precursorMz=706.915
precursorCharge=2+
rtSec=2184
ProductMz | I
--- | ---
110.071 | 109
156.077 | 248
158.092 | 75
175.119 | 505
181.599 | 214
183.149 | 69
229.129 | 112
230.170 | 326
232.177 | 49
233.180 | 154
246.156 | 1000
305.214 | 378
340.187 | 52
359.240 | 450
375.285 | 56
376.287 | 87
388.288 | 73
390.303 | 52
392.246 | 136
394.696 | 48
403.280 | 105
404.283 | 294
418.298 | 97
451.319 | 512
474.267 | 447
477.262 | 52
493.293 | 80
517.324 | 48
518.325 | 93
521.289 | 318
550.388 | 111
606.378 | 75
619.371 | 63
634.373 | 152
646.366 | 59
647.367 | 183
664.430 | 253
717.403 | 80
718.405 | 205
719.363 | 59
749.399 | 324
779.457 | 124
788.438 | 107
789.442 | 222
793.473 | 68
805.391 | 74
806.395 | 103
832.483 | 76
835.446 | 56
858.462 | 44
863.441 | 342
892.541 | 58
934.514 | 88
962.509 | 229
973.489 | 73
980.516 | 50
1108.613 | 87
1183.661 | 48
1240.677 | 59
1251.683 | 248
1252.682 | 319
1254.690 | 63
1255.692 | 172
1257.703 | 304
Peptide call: [TMTpro]-SEIDNVK[TMTpro] [almost certain]
Modified residues: a TMTpro tag on the N-terminus and a TMTpro tag on K7 | Elemental formula: C49[13C]14H107N11[15N]4O20 | Theoretical neutral mass: 1411.8168 Da | Bonds covered: 6 of 6 | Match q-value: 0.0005
Interpreted peaks:
  451.319 y1
  550.388 y2
  664.430 y3
  779.457 y4
  892.541 y5
  392.246 b1
  521.289 b2
  634.373 b3
  749.399 b4
  863.441 b5
  962.509 b6
  493.293 a2
  606.378 a3
  835.446 a5
  934.514 a6
  305.214 whole tag

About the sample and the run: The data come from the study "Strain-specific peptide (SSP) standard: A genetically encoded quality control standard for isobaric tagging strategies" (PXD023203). The sample was taken from Mus musculus. Sample details: material: liver; mixed channels: liver from 8 mouse strains (129S1/SvImJ, A/J, C57BL/6J, CAST/EiJ, NOD/ShiLtJ, NZO/HlLtJ, PWK/PhJ, WSB/EiJ). Peptides were generated by digestion with trypsin. Acquisition details: instrument Orbitrap Eclipse, fragmentation HCD.